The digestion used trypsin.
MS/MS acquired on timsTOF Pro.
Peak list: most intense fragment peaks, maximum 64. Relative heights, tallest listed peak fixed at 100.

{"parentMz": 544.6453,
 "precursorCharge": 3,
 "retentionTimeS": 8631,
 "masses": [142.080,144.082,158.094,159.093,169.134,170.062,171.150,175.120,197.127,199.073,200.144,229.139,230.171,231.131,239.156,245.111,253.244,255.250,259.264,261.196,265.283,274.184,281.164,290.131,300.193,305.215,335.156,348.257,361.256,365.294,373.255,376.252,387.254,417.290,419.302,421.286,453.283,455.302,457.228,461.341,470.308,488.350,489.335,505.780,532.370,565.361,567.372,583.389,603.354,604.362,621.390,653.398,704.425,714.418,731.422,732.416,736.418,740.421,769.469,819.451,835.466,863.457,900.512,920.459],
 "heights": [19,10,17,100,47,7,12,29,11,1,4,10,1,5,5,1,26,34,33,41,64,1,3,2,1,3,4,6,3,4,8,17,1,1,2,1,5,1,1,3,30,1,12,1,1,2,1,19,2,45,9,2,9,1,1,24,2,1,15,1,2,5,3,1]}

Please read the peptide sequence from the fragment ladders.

A precursor at m/z 544.6453 with charge 3+ means a neutral mass of 1630.914 Da.

Beginning at water plus a proton (19.018), read the y ions from the C-terminus:
y1 175.120: +156.102 = R
y2 274.184: +99.064 = V
y3 373.255: +99.071 = V
y4 470.308: +97.053 = P
y5 583.389: +113.081 = L/I
y6 769.469: +186.080 = W
y7 900.512: +131.043 = M
Taking the last y ion from MH+ leaves 731.41 = an unassigned stretch

For the b series, read from the N-terminus and start from a proton (1.007):
b1 376.252: +375.245 = A with the terminal +304.21
b2 489.335: +113.083 = L/I
b3 604.362: +115.027 = D
b4 732.416: +128.054 = Q
b5 863.457: +131.041 = M

Peptide matched to the spectrum: [TMTpro]-AIDQMWLPVVR, computed mass 1630.919 Da. Telling L from I takes more than these masses.

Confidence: 0.99
Explained peaks:
immonium W 159.09
int(PV-28) 169.13
b3 604.36
y4 470.31
y1 175.12
b4 732.42
y5 583.39
b1 376.25
y1-17 158.09
y6 769.47
b2 489.34
int(PV) 197.13
a4 704.43
y3 373.26
a1 348.26
y4-17 453.28
b5 863.46
cleaved tag 305.22
a2 461.34
y7 900.51
a5 835.47
y2 274.18
b4-18 714.42